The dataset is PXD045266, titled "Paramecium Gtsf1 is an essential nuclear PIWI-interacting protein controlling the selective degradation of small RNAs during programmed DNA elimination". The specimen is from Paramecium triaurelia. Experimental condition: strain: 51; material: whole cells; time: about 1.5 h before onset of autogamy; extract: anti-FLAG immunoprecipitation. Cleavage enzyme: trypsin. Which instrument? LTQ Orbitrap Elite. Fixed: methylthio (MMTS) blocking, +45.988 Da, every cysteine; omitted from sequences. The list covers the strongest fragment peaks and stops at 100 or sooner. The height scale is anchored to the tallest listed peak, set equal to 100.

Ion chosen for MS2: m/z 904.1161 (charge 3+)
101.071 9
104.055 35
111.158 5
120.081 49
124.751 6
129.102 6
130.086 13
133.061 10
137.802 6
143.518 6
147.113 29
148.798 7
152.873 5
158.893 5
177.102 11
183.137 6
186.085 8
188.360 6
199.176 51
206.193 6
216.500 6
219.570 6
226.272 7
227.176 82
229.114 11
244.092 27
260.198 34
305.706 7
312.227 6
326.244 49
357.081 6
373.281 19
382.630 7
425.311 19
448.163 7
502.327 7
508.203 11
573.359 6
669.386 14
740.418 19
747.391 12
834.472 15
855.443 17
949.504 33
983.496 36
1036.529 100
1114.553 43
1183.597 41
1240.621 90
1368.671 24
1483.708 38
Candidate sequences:
1) LLVVDEADQMLDQGFSDNFAEILK | 99%
Theoretical neutral mass: 2709.3207 Da
Explained intensity: 80%
Bond coverage: 20 of 23
Precursor neutral mass: 2709.326 Da
Order not fixed by the main ion series: D5-E6, N18-F19
Assigned peaks:
  101.071 imm. Q
  104.055 imm. M
  120.081 imm. F
  129.102 y1-H2O
  130.086 y1-NH3
  147.113 y1
  227.176 b2
  244.092 DQ internal
  260.198 y2
  312.227 LVV internal
  326.244 b3
  373.281 y3
  425.311 b4
  502.327 y4
  573.359 y5
  669.386 b6
  740.418 b7
  834.472 y7
  855.443 b8
  949.504 y8
  983.496 b9
  1036.529 y9
  1114.553 b10
  1183.597 y10
  1240.621 y11
  1368.671 y12
  1483.708 y13